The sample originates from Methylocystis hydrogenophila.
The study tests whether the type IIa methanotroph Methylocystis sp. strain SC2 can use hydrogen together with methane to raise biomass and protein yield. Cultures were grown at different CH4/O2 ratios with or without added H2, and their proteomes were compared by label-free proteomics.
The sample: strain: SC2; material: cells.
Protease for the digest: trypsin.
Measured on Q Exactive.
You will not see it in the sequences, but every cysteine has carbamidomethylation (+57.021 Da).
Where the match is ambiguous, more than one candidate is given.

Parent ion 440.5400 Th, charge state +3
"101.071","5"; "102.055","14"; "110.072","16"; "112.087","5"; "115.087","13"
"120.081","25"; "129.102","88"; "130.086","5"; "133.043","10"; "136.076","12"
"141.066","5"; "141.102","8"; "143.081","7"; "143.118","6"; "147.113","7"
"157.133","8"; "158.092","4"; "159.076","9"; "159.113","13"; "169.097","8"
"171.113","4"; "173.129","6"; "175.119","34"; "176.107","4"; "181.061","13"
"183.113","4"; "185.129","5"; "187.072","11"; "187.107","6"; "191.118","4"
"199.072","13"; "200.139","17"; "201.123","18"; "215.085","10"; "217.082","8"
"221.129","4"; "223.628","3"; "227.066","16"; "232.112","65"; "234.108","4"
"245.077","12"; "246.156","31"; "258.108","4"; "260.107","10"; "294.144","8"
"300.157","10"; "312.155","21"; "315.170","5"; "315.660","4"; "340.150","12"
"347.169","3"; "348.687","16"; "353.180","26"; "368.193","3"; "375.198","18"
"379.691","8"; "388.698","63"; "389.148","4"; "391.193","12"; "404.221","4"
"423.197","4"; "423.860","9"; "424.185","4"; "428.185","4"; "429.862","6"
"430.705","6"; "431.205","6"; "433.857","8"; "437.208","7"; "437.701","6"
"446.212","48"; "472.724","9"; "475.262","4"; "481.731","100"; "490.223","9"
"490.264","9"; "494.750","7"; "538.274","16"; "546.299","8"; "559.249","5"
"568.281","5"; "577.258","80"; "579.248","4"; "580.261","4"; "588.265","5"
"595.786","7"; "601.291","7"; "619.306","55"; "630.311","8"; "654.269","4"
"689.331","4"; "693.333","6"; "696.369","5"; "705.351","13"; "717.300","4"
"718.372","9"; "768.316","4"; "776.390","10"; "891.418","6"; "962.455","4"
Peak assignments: y1 175.119 | y2 246.156 | y3 375.198 | y4 490.223 | y5 577.258 | y6 705.351 | y6^2 353.180 | y7 776.390 | y7^2 388.698 | y8 891.418 | y8^2 446.212 | y9 962.455 | y9^2 481.731 | y10^2 538.274 | y11^2 595.786 | b2 245.077 | y1-NH3 158.092 | y5-H2O 559.249 | y7-H2O^2 379.691 | y8-H2O^2 437.208 | y8-NH3^2 437.701 | y9-H2O^2 472.724 | b2-H2O 227.066 | b3-H2O 340.150 | a1 102.055 | a2 217.082 | internal IA-CO 157.133 | internal AD-CO 159.076 | internal IA 185.129 | internal AD 187.072 | internal AK 200.139 | internal ADA 258.108 | internal DIA 300.157 | imm R-NH3 112.087
Putative IDs:
  EDIADAKSDEAR, very high
Mods: none
Mass error: -1.5 ppm
Share of listed intensity explained: 48%
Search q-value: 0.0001
Residues whose order the peaks leave open: none